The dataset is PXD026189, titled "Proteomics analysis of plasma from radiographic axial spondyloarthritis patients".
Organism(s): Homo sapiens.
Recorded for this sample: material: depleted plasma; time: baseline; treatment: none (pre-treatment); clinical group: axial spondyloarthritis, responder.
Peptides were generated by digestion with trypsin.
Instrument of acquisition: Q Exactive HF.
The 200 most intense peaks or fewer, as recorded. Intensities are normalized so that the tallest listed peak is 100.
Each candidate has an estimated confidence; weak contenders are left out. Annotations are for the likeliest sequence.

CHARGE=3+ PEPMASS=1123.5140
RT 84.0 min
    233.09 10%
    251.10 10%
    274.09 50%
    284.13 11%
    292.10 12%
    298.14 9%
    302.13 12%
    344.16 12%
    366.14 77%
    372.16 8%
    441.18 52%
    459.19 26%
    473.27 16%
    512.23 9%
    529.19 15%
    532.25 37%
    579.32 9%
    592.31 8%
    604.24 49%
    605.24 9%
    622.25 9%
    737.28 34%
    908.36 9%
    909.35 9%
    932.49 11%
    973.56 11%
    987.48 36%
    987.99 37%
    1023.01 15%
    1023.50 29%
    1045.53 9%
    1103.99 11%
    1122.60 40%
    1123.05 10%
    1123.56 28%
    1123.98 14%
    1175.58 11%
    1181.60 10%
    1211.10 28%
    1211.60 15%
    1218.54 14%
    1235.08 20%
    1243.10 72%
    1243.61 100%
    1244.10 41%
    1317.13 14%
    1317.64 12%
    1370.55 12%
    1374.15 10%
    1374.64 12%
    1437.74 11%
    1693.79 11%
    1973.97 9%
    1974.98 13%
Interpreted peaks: 473.27 (y(4)+), 1973.97 (y(19)+), 987.48 (y(19)++), 1023.01 (y(20)++ +A), 1243.10 (y(24)++), 1374.15 (y(26)++ +DF), 372.16 (b(3)+ +(pyro)-QPY), 459.19 (b(4)+ +S), 622.25 (b(5)+ +Y), 737.28 (b(6)+ +D), 1211.10 (y(24)-CH4SO++), 441.18 (b(4)-H2O+), 604.24 (b(5)-H2O+), 344.16 (a(3)+), 233.09 (internal YS-H2O), 251.10 (internal YS), 512.23 (internal PEDVA), 529.19 (internal YSYD), 605.24 (b(5)-H2O+ 13C), 987.99 (y(19)++ 13C), 1023.50 (y(20)++ 13C), 1211.60 (y(24)-CH4SO++ 13C), 1243.61 (y(24)++ 13C), 1244.10 (y(24)++ 13C2), 1974.98 (y(19)+ 13C)
ID: (pyro)-QPYSYDFPEDVAPALGTSFSHM(ox)LGATNPTQK (0.90)
Error: -4.2 ppm | Protein: Complement C2 (C2, P06681) | Protein positions: 206-236 | Organism: Homo sapiens | Observed mass: 3367.520 Da